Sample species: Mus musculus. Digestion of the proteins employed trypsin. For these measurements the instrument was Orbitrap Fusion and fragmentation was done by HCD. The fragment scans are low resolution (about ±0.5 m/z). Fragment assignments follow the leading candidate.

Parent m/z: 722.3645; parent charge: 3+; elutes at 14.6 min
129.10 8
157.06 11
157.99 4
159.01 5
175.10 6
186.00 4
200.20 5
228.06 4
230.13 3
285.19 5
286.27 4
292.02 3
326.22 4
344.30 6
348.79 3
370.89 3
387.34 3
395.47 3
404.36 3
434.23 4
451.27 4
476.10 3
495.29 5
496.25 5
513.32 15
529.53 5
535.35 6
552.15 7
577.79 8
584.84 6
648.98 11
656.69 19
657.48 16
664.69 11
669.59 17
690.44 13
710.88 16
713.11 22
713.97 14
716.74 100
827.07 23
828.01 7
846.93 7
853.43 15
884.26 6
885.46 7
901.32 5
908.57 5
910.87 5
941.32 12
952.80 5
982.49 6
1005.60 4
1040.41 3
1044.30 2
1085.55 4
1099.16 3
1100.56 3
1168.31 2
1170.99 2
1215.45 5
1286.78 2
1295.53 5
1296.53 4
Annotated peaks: y1 at 175.10, y8 at 901.32, y8²⁺ at 451.27, y12²⁺ at 656.69, y15²⁺ at 827.07, y17²⁺ at 941.32, b2 at 285.19, b4 at 513.32, b7 at 853.43, b18³⁺ at 664.69, y1-H2O at 157.06, b4-H2O at 495.29, b4-NH3 at 496.25, prec-H2O³⁺ at 716.74
Plausible peptides:
  QRLDNPEPISNGRPQSNSR - 99%
PTMs: none
Calculated monoisotopic mass: 2164.0733 Da
Explained intensity: 44%
Cleavages seen: 5 of 18
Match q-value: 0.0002
Species: Mus musculus
Observed mass: 2164.072 Da